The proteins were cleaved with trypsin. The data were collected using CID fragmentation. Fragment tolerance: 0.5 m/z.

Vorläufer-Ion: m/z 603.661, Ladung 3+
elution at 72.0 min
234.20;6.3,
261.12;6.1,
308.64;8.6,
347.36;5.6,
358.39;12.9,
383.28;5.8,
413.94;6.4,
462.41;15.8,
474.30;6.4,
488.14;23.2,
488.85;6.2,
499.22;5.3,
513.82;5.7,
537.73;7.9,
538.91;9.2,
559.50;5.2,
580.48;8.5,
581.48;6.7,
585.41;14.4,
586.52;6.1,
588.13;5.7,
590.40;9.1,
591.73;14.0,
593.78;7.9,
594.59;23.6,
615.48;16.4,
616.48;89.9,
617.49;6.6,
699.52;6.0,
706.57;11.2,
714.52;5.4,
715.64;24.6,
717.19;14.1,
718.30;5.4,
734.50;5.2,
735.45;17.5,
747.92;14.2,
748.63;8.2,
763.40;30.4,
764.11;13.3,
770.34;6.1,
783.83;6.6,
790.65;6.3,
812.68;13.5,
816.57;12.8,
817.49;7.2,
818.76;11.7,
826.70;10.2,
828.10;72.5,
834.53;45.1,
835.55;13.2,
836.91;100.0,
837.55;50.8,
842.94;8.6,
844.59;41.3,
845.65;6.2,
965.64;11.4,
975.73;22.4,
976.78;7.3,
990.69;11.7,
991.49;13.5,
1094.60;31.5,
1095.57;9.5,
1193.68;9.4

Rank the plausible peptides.
K(+8.01)FNYSSVMEVPK(+8.01)IDK(+8.01) 99%

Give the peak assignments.
836.91 [y14^2] | 616.48 [y5] | 828.10 [b14^2] | 834.53 [b7] | 844.59 [y7] | 1094.60 [b9] | 763.40 [y13^2] | 715.64 [y6] | 975.73 [y8] | 735.45 [b6] | 835.55 [b7 M+1] | 358.39 [y6^2] | 965.64 [b8] | 706.57 [y12^2] | 1095.57 [b9 M+1] | 1193.68 [b10] | 538.91 [b9-H2O^2] | 976.78 [y8 M+1] | 617.49 [y5 M+1] | 413.94 [y7-H2O^2] | 474.30 [b8-H2O^2] | 845.65 [y7 M+1] | 383.28 [y3]

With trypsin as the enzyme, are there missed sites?
Count: 0.

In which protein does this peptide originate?
Large ribosomal subunit protein uL5 (rplE, A6QJ80), residues 19 to 33.

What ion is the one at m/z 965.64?
The peak at m/z 965.64 is b8: the first 8 residues (KFNYSSVM), charge 1+.